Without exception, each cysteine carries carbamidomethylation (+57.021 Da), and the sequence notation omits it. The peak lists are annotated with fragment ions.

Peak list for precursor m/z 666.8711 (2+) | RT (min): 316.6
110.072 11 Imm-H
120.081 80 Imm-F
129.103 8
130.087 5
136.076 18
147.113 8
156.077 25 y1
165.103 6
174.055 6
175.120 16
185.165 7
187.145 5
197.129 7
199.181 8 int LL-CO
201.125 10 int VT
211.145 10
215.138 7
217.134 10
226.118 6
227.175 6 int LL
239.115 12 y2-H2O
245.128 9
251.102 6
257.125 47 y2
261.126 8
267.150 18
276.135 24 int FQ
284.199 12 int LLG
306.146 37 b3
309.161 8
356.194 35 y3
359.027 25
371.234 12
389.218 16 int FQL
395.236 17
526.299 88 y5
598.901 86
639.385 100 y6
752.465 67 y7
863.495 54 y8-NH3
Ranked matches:
1. TGFFQLLGIVTH (confident)
Modifications: none; Molecular formula: C64H97N15O16; Monoisotopic mass: 1331.7238 Da; Mass error: +2.9 ppm; Explained intensity: 67%; Backbone bonds with an ion: 7 of 11; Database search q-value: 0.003; Protein match: Ubiquitin carboxyl-terminal hydrolase (BN1205_095190, B9PJX3); Residues: 464-475; Cleavage: one end was not made by the enzyme; Residues the ladder does not order: T1-F3, F4-Q5, G8-I9

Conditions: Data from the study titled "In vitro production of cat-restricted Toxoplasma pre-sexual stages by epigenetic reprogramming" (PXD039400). Species listed for the study: Homo sapiens and Toxoplasma gondii RH. Sample conditions: strain: RH AP2XII-1 mAID / AP2XI-2 mAID; material: infected human foreskin fibroblast cells; genotype: AP2XII-1 and AP2XI-2 conditional double knockdown (auxin-inducible degron); treatment: indole-3-acetic acid (AP2 depletion); time: 48 h; medium: DMEM with 10% fetal bovine serum. enzyme=trypsin. Mass spectrometer: Q Exactive HF.